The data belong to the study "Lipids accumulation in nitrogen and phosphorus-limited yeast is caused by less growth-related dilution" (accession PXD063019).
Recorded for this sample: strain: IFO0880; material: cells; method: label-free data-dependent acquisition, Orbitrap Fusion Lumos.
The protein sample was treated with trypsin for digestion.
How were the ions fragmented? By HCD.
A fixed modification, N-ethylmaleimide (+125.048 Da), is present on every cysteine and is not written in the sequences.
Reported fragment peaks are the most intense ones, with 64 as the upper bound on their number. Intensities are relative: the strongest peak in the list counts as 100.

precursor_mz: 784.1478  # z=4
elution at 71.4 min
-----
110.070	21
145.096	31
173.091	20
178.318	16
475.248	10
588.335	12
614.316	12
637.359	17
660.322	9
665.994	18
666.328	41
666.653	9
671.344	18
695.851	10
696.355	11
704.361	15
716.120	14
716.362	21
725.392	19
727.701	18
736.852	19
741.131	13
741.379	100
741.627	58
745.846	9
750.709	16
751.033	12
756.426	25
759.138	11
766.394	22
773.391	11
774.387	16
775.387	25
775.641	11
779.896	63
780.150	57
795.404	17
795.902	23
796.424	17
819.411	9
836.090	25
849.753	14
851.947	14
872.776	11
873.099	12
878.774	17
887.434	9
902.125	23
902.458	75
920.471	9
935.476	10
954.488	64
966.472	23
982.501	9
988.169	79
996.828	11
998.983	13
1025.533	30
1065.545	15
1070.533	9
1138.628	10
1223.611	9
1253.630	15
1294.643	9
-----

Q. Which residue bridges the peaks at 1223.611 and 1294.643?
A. gap=71.032; residue=alanine (A); residue mass=71.037

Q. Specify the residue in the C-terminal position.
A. K = lysine.

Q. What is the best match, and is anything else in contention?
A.
* TATGVAQHDIASAAHLAQHDIASAAHLAQEK	99%

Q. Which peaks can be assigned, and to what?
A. imm(H) at 110.070, a2 at 145.096, b2 at 173.091, y4 at 475.248, y5 at 588.335, b20(3+) at 665.994, b20(3+) M+1 at 666.328, y13(2+) at 695.851, y13(2+) M+1 at 696.355, b15(2+) at 716.362, y6 at 725.392, y29(4+) at 741.131, b8 at 766.394, precursor-17(4+) at 779.896, precursor-17(4+) M+1 at 780.150, y15(2+) at 795.404, y15(2+) M+1 at 795.902, y7 at 796.424, y16(2+) at 851.947, y26(3+) at 902.125, y17(2+) at 920.471, y9 at 954.488, y19-18(2+) at 982.501, y10 at 1025.533, b11 at 1065.545, y21(2+) at 1070.533, y11 at 1138.628, b13 at 1223.611, y12 at 1253.630, b14 at 1294.643